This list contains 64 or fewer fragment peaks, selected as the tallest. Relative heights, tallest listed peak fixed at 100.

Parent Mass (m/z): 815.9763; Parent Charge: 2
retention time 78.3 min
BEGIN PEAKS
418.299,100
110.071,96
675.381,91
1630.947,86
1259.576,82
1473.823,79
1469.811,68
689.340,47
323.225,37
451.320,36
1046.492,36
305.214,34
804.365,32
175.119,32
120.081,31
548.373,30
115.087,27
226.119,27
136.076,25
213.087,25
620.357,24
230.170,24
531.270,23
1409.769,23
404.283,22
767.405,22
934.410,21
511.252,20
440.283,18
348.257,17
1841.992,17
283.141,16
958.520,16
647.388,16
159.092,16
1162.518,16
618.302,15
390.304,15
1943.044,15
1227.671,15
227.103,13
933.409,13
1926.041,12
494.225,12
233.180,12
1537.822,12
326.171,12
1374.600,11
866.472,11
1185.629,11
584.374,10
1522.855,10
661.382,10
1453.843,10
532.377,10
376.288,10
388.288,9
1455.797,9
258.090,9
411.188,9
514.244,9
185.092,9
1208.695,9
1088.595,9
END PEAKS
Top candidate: [+304.2071]-VQEILENVQVR
Estimated probability: 0.55
Close rivals: n/a
Explained peaks:
BEGIN PEAKS
418.299,100 (?)
110.071,96 (?)
675.381,91 (?)
1630.947,86 (precursor)
1259.576,82 (?)
1473.823,79 (?)
1469.811,68 (?)
689.340,47 (?)
323.225,37 (?)
451.320,36 (?)
1046.492,36 (?)
305.214,34 (whole tag)
804.365,32 (?)
175.119,32 (y1)
120.081,31 (?)
548.373,30 (?)
115.087,27 (?)
226.119,27 (?)
136.076,25 (?)
213.087,25 (?)
620.357,24 (?)
230.170,24 (?)
531.270,23 (?)
1409.769,23 (?)
404.283,22 (b1)
767.405,22 (?)
934.410,21 (?)
511.252,20 (?)
440.283,18 (?)
348.257,17 (?)
1841.992,17 (?)
283.141,16 (?)
958.520,16 (?)
647.388,16 (?)
159.092,16 (?)
1162.518,16 (?)
618.302,15 (?)
390.304,15 (?)
1943.044,15 (?)
1227.671,15 (y10)
227.103,13 (?)
933.409,13 (?)
1926.041,12 (?)
494.225,12 (?)
233.180,12 (?)
1537.822,12 (?)
326.171,12 (?)
1374.600,11 (?)
866.472,11 (?)
1185.629,11 (?)
584.374,10 (?)
1522.855,10 (?)
661.382,10 (b3)
1453.843,10 (?)
532.377,10 (?)
376.288,10 (a1)
388.288,9 (?)
1455.797,9 (?)
258.090,9 (?)
411.188,9 (?)
514.244,9 (?)
185.092,9 (?)
1208.695,9 (?)
1088.595,9 (?)
END PEAKS
Likely co-fragmented peptide: [+304.2071]-LPC[+57.0215]PQGLDPDIEDASPVC[+57.0215]R (3+), giving y4 at 531.270, y5 at 618.302, b3 at 675.381, y6 at 689.340, y7 at 804.365, y8 at 933.409, y9 at 1046.492, b8 at 1185.629

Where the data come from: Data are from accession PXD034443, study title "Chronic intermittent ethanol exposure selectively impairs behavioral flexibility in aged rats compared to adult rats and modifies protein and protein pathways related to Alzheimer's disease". The sample analysed here came from Rattus norvegicus. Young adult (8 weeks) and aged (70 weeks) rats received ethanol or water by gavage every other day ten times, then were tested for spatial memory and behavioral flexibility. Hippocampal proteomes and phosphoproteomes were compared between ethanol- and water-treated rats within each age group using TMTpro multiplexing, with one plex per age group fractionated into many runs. Sample conditions: material: hippocampus; time: aged (70 weeks old at start); tmt mix: ethanol gavage and water gavage rats; fraction: 17. Protein cleavage by trypsin. Acquisition instrument: Q Exactive HF.